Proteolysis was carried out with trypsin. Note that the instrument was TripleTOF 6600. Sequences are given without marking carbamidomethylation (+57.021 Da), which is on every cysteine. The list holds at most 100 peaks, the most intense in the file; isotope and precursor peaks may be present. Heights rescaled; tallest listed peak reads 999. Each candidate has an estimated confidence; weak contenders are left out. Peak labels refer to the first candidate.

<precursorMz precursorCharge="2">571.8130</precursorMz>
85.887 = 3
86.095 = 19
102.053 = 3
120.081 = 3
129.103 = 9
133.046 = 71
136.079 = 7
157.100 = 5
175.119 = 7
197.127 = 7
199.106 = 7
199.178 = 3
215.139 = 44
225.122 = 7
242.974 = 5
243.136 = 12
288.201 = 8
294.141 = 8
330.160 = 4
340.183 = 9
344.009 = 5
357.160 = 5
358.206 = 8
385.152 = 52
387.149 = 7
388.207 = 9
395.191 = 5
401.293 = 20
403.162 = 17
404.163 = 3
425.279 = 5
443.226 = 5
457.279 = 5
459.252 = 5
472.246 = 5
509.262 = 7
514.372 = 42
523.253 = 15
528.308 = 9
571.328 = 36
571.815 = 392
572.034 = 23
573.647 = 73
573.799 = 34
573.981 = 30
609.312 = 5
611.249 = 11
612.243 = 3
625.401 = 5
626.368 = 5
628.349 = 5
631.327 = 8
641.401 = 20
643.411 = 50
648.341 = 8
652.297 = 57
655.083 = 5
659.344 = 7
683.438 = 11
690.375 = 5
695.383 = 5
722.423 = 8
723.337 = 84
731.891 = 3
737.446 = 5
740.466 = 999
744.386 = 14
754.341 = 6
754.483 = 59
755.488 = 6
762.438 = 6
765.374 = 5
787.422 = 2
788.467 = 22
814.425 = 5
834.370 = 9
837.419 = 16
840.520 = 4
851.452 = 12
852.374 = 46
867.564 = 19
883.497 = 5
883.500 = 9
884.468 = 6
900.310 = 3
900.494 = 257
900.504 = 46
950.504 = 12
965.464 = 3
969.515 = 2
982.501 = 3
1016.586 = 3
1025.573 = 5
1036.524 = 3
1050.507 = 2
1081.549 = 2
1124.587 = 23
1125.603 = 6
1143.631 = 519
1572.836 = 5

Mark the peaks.
740.466 y6
571.815 parent++
900.494 y7
385.152 b3-H2O
643.411 y5
215.139 a2
514.372 y4
401.293 y3
86.095 L/I immonium
403.162 b3
837.419 b7-H2O
243.136 b2
950.504 b8-H2O
611.249 b5-H2O
288.201 y2
175.119 y1
225.122 b2-H2O
625.401 y5-H2O
404.163 b3 isotope
102.053 a1

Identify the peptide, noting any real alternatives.
EICPELIIR (99%)

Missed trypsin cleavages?
Missed cleavages: none.

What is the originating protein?
Ribosomal protein uS12 methylthiotransferase RimO (rimO, A0A5E6MS13), residues 296 to 304.

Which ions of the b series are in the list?
b2 and b3.